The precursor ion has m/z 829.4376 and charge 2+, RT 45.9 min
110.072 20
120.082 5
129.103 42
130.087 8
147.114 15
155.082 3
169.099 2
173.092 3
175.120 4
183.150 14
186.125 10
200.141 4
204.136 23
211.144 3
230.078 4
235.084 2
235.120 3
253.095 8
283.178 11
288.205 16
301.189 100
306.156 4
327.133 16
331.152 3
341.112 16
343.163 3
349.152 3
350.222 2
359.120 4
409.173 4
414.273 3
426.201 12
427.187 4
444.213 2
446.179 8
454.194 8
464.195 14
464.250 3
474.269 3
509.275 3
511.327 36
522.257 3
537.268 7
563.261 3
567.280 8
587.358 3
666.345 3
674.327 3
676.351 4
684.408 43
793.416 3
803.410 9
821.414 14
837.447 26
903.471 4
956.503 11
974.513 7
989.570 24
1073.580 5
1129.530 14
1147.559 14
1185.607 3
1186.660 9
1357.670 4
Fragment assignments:
- y1 +K, 147.114
- y2 +G, 204.136
- y3 +P, 301.189
- y4 +L, 414.273
- y5 +P, 511.327
- y8 +PND, 837.447
- y9 +H, 974.513
- y10 +V, 1073.580
- y11 +I, 1186.660
- b3 +ENN[+0.9840], 359.120
- b7, 821.414
- b12, 1357.670
- y1-H2O, 129.103
- y1-NH3, 130.087
- y2-H2O, 186.125
- y3-H2O, 283.178
- y9-H2O, 956.503
- b3-H2O, 341.112
- b4-H2O, 454.194
- b5-H2O, 567.280
- b6-H2O, 666.345
- b7-H2O, 803.410
- b10-H2O, 1129.530
- internal-PG, 155.082
- internal-PL-CO, 183.150
- internal-PL, 211.144
- internal-NN[+0.9840], 230.078
- internal-HP, 235.120
- internal-PND, 327.133
- internal-NN[+0.9840]I, 343.163
- internal-IVH, 350.222
- internal-HPND, 464.195
- internal-PNDPL, 537.268
- imm. H, 110.072
Possible sequences:
#1 ENN[+0.9840]IIVHPNDPLPGK (prob. 0.65)
#2 EN[+0.9840]NIIVHPNDPLPGK (prob. 0.35)
Same sequence; the site is what is uncertain.
Observed mass: 1656.861 Da

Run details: Sample: Homo sapiens. Fragmentation mode: HCD.